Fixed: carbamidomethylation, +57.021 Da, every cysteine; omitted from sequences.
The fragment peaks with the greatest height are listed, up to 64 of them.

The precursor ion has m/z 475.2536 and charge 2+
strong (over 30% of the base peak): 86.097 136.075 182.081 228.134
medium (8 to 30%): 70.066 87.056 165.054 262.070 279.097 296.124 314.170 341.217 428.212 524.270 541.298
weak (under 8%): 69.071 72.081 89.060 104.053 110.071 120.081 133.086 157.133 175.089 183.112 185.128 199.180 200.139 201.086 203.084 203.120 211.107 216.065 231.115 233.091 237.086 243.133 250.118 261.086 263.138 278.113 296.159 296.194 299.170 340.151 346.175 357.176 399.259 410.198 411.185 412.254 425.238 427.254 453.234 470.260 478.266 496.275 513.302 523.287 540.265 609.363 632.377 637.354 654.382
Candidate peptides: {"LNLEAINY": 0.99}
Molecular formula: C43H68N10O14 | Mass error: +1.1 ppm | Bond coverage: 6 of 7 | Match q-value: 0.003 | Species: Homo sapiens
Peak identities: 86.097 = imm(L/I), 87.056 = imm(N), 136.075 = imm(Y), 157.133 = internal AI-CO, 182.081 = y(1), 185.128 = internal AI, 200.139 = a(2), 201.086 = internal EA, 211.107 = b(2)-NH3, 228.134 = b(2), 243.133 = internal LE, 278.113 = y(2)-H2O, 279.097 = y(2)-NH3, 296.124 = y(2), 296.159 = internal LEA-H2O, 299.170 = internal AIN, 314.170 = internal LEA, 341.217 = b(3), 357.176 = internal NLE, 427.254 = internal LEAI, 428.212 = internal NLEA, 453.234 = b(4)-NH3, 470.260 = b(4), 513.302 = a(5), 523.287 = b(5)-H2O, 524.270 = b(5)-NH3, 541.298 = b(5), 637.354 = b(6)-NH3, 654.382 = b(6)

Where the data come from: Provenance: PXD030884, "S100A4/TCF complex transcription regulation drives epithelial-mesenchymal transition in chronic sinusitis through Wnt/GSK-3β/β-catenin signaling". Material from Homo sapiens was analysed. Sample details: material: nasal mucosa tissue; clinical group: chronic rhinosinusitis. enzyme=trypsin. How were the spectra acquired? On Q Exactive HF, using HCD.